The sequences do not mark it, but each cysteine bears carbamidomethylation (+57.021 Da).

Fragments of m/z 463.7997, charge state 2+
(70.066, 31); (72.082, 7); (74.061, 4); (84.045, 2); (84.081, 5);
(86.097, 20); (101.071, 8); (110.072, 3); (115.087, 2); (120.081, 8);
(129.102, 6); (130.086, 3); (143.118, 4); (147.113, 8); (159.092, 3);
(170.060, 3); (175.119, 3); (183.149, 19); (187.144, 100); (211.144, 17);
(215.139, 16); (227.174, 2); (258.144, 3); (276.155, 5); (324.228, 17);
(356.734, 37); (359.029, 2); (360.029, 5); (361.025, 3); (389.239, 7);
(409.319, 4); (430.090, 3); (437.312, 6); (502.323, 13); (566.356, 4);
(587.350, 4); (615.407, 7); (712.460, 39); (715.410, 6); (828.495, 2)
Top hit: TLPLLLEK
Estimated confidence: 0.50
Runners-up: TLPLLIEK, probability 0.50
Mass alone cannot separate the I and L versions.
Measured neutral mass: 925.585 Da
Assigned peaks (first sequence): a2 (187.144), y6 (712.460), y6^2 (356.734), immonium P (70.066), immonium L/I (86.097), internal-LP-28 (183.149), internal-LPL (324.228), internal-LP (211.144), b2 (215.139), y4 (502.323), y1 (147.113), y5 (615.407), y3 (389.239), y1-18 (129.102), internal-LPLL (437.312), y2 (276.155), immonium K-17 (84.081), internal-PLLLE (566.356), a1 (74.061), y2-18 (258.144), y1-17 (130.086), internal-LL (227.174), immonium E-18 (84.045)

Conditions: The sample under study is from Methylocystis hydrogenophila. Conditions of this sample: strain: SC2; material: cells. Cleaved with trypsin. The instrument in this experiment was Q Exactive.